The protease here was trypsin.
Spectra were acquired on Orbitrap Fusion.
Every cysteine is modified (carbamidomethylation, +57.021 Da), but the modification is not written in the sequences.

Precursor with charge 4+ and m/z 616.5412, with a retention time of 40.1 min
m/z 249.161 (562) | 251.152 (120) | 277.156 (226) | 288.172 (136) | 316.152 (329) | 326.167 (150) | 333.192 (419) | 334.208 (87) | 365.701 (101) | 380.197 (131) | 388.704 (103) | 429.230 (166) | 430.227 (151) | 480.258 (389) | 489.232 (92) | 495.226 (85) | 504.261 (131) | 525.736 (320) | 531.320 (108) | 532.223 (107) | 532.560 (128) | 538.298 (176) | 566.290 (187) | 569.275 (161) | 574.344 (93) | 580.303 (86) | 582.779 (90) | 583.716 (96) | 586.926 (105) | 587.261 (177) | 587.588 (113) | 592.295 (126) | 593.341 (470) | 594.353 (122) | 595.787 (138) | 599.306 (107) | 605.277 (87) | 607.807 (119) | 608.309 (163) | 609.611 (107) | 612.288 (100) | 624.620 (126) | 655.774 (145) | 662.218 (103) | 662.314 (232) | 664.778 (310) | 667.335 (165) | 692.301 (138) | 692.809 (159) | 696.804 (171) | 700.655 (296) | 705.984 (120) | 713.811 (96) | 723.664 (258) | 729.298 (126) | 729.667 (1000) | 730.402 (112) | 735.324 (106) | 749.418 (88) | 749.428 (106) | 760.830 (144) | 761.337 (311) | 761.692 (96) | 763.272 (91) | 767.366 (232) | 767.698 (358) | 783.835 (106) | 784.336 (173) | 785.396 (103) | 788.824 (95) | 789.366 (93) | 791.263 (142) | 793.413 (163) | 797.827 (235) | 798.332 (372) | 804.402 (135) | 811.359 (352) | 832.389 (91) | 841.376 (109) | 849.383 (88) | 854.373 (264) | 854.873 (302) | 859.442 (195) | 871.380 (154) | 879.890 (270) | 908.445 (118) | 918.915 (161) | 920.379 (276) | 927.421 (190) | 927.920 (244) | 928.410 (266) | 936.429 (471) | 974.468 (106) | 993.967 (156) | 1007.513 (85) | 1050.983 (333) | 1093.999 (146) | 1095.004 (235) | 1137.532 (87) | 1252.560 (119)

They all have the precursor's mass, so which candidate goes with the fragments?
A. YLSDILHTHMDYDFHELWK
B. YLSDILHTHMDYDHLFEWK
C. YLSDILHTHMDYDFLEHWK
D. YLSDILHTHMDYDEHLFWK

The answer is D. The b and y ions that match come to 21 for A, 23 for B, 22 for C and 25 for D.

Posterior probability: 0.99
Fragment matches: y17+++ at 729.667; a2 at 249.161; y14++ at 936.429; y4 at 593.341; y2 at 333.192; y3 at 480.258; y18+++ iso1 at 767.698; y12++ at 811.359; int LSD at 316.152; y16+++ at 700.655; y13++ at 879.890; y14-NH3++ at 927.920; y18+++ at 767.366; y15+++ at 662.314; b2 at 277.156; y6 at 859.442; y14-H2O++ at 927.421; y13+++ iso1 at 587.261; int LSDI at 429.230; y8++ at 569.275; y13-NH3++ at 871.380; y6++ at 430.227; y17++ at 1093.999; y11++ at 760.830; y10++ at 692.301; y14+++ at 624.620; b5 at 592.295; y9 at 1252.560; y5 at 730.402; y7 at 974.468; y13+++ at 586.926; y5++ at 365.701; precursor-NH3++++ at 612.288; y8 at 1137.532